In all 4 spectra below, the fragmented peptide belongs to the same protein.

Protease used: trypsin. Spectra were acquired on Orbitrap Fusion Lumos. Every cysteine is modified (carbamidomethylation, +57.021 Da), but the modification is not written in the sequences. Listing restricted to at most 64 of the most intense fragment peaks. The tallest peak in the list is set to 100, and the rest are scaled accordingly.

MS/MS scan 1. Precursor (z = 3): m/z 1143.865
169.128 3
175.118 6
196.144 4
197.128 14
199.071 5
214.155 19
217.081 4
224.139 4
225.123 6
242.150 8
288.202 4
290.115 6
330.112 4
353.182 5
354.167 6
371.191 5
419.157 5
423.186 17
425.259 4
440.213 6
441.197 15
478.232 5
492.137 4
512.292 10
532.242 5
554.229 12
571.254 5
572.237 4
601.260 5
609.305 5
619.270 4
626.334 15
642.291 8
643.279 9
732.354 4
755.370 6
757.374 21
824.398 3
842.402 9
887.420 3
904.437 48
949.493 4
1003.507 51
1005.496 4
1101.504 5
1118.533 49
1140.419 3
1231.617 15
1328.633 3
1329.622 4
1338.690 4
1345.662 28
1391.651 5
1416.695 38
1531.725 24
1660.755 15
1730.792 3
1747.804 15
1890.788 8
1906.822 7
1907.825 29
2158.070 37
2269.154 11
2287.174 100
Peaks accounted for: {"175.118": "y1 +R", "288.202": "y2 +I", "425.259": "y3 +H", "512.292": "y4 +S", "626.334": "y5 +N", "757.374": "y6 +M", "904.437": "y7 +F", "1003.507": "y8 +V", "1118.533": "y9 +D", "1231.617": "y10 +L", "1345.662": "y11 +N", "1416.695": "y12 +A", "1531.725": "y13 +D", "1660.755": "y14 +E", "1747.804": "y15 +S", "1907.825": "y16 +C", "242.150": "b2 +QI", "371.191": "b3 +E", "609.305": "y5-NH3", "887.420": "y7-NH3", "1101.504": "y9-NH3", "1328.633": "y11-NH3", "1730.792": "y15-NH3", "1890.788": "y16-NH3", "224.139": "b2-H2O", "225.123": "b2-NH3", "353.182": "b3-H2O", "354.167": "b3-NH3", "440.213": "b4-H2O", "441.197": "b4-NH3", "571.254": "b5-H2O", "572.237": "b5-NH3", "642.291": "b6-H2O", "643.279": "b6-NH3", "755.370": "b7-H2O", "842.402": "b8-H2O", "1391.651": "b13-H2O", "214.155": "a2", "199.071": "internal ES-H2O", "217.081": "internal ES", "290.115": "internal SMA", "419.157": "internal ESMA", "492.137": "internal CSED"}
Best candidate: QIESMAISLYGSEICSEDANLDVFMNSHIR [secure, 99%]

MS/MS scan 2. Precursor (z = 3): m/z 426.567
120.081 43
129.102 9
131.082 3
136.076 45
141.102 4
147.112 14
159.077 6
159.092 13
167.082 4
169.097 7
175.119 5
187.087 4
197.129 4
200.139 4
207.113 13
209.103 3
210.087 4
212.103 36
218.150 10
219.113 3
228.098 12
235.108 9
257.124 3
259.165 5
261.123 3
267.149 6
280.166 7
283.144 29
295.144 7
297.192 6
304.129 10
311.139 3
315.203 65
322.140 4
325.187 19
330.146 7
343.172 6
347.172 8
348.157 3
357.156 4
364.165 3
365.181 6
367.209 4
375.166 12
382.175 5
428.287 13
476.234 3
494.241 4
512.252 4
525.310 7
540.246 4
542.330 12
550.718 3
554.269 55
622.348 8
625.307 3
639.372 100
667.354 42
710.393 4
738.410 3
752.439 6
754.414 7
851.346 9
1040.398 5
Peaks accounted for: {"147.112": "y1 +K", "218.150": "y2 +A", "315.203": "y3 +P", "428.287": "y4 +L", "542.330": "y5 +N", "159.077": "b2 +AS", "540.246": "b5 +SFF", "129.102": "y1-H2O", "200.139": "y2-H2O", "297.192": "y3-H2O", "228.098": "b3-H2O", "375.166": "b4-H2O", "131.082": "a2", "512.252": "a5", "141.102": "internal PA-CO", "169.097": "internal PA", "197.129": "internal VP", "207.113": "internal SF-CO", "212.103": "internal PN", "235.108": "internal SF", "267.149": "internal FF-CO", "295.144": "internal FF", "304.129": "internal SSF-H2O", "322.140": "internal SSF", "325.187": "internal PNL", "364.165": "internal SFF-H2O", "382.175": "internal SFF", "120.081": "immonium F"}
Best candidate: ASSFFVPNLPAK [secure, 99%]

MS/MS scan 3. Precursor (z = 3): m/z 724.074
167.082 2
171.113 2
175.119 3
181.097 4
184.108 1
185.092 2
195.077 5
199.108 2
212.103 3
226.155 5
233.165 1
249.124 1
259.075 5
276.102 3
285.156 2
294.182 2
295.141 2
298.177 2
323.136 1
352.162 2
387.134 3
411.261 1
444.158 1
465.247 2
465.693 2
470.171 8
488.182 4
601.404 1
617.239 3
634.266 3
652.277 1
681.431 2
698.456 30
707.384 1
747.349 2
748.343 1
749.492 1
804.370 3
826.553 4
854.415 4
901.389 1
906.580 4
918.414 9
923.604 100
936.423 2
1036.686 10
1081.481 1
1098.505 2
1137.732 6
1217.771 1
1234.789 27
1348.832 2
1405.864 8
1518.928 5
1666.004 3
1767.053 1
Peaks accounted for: {"175.119": "y1 +R", "601.404": "y5", "698.456": "y6 +P", "826.553": "y7 +K", "923.604": "y8 +P", "1036.686": "y9 +I", "1137.732": "y10 +T", "1234.789": "y11 +P", "1348.832": "y12 +N", "1405.864": "y13 +G", "1518.928": "y14 +L", "1666.004": "y15 +F", "1767.053": "y16 +T", "276.102": "b2 +QM(+15.99)", "652.277": "b5 +QTF", "936.423": "b8 +LGN", "681.431": "y6-NH3", "906.580": "y8-NH3", "1217.771": "y11-NH3", "212.103": "b2-CH4SO", "259.075": "b2-NH3", "387.134": "b3-NH3", "488.182": "b4-NH3", "634.266": "b5-H2O", "747.349": "b6-H2O", "804.370": "b7-H2O", "918.414": "b8-H2O", "167.082": "internal PS-H2O", "171.113": "internal LG", "181.097": "internal PT-H2O", "185.092": "internal PS", "199.108": "internal PT", "226.155": "internal PK", "249.124": "internal TF", "285.156": "internal LGN", "298.177": "internal PSI", "411.261": "internal PSII"}
Best candidate: QM(+15.99)QTFLGNPTIPKPSIILR [secure, 99%]

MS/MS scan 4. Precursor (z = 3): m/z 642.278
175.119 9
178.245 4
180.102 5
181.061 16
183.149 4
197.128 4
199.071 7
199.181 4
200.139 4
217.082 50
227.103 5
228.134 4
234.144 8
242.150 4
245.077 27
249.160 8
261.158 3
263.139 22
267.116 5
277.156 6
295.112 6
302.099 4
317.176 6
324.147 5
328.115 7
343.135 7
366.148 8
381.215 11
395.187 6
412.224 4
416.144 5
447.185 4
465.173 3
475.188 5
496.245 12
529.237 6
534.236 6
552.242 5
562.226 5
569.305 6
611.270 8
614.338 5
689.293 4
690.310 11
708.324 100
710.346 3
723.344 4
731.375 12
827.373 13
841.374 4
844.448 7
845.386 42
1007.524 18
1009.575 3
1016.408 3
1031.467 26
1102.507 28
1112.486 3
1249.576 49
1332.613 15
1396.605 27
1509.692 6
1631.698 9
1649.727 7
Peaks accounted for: {"234.144": "y2 +SK", "381.215": "y3 +F", "496.245": "y4 +D", "611.270": "y5 +D", "708.324": "y6 +P", "845.386": "y7 +H", "1031.467": "y8 +W", "1102.507": "y9 +A", "1249.576": "y10 +F", "1396.605": "y11 +M(+15.99)", "1509.692": "y12 +I", "245.077": "b2 +DE", "302.099": "b3 +G", "416.144": "b4 +N", "529.237": "b5 +I", "690.310": "y6-H2O", "827.373": "y7-H2O", "1332.613": "y11-CH4SO", "217.082": "a2", "200.139": "internal NI-CO", "228.134": "internal NI", "267.116": "internal M(+15.99)F-CO", "295.112": "internal M(+15.99)F", "324.147": "internal WH", "328.115": "internal PDD", "366.148": "internal M(+15.99)FA", "395.187": "internal AWH", "465.173": "internal HPDD", "475.188": "internal PDDF"}
Best candidate: DEGNIM(+15.99)FAWHPDDFSK [secure, 99%]

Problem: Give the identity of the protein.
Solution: Amine oxidase domain-containing protein (g.28406, A0A1B6GBZ3, Cuerna arida).

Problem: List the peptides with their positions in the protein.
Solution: QIESMAISLYGSEICSEDANLDVFMNSHIR (192-221), ASSFFVPNLPAK (344-355), DEGNIMFAWHPDDFSK (383-398), QMQTFLGNPTIPKPSIILR (446-464).

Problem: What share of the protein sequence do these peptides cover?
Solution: 14% coverage, from 77 of 552 residues.